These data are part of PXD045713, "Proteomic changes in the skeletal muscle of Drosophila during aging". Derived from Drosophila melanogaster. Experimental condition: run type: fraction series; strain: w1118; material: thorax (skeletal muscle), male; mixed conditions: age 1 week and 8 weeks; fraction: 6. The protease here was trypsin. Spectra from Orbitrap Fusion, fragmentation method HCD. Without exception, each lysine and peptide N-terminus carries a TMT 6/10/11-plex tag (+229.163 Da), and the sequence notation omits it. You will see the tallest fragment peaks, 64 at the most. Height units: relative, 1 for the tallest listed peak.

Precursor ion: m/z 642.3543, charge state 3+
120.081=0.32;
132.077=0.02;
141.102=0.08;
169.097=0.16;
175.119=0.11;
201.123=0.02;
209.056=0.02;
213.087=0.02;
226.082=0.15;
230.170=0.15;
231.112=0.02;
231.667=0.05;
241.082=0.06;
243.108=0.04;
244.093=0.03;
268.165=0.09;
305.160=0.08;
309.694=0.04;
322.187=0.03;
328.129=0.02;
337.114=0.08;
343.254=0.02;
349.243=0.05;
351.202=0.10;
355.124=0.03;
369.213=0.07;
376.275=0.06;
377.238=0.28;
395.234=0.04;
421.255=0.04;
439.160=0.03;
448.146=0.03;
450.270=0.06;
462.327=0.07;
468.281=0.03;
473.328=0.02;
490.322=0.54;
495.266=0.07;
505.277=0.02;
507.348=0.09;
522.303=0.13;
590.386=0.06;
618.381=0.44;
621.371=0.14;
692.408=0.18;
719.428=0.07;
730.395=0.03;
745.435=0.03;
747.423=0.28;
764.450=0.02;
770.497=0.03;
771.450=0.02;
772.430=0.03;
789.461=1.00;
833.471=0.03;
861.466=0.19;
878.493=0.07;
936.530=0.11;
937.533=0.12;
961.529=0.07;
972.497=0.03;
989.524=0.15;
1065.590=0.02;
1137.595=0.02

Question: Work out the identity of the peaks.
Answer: 120.08 imm. F; 141.10 internal-PA-CO; 169.10 internal-PA; 175.12 y1+; 201.12 internal-VT; 226.08 internal-EN-H2O; 230.17 tag ion; 243.11 internal-NQ; 244.09 internal-EN; 268.17 internal-PAV; 305.16 y2-NH3+; 322.19 y2+; 349.24 a1+; 369.21 internal-PAVT; 377.24 b1+; 395.23 y7++; 421.26 y3+; 462.33 a2+; 468.28 internal-PAVTV; 490.32 b2+; 505.28 y4-NH3+; 522.30 y4+; 590.39 a3+; 618.38 b3+; 621.37 y5+; 692.41 y6+; 719.43 a4+; 730.40 b4-NH3+; 747.42 b4+; 771.45 y7-H2O+; 772.43 y7-NH3+; 789.46 y7+; 833.47 a5+; 861.47 b5+; 936.53 y8+; 937.53 y8+ 13C; 961.53 a6+; 972.50 b6-NH3+; 989.52 b6+

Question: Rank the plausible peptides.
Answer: FIQENQFPAVTVFR
Conf.: confident

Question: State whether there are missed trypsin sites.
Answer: The peptide contains none.

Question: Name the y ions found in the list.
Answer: y1, y2, y3, y4, y5, y6, y7 and y8.

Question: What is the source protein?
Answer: LD05256p (Ntan1, Q8MSD1), residues 276 to 289.

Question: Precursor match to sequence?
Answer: The theoretical m/z is 642.3543, which gives an error of +0.1 ppm.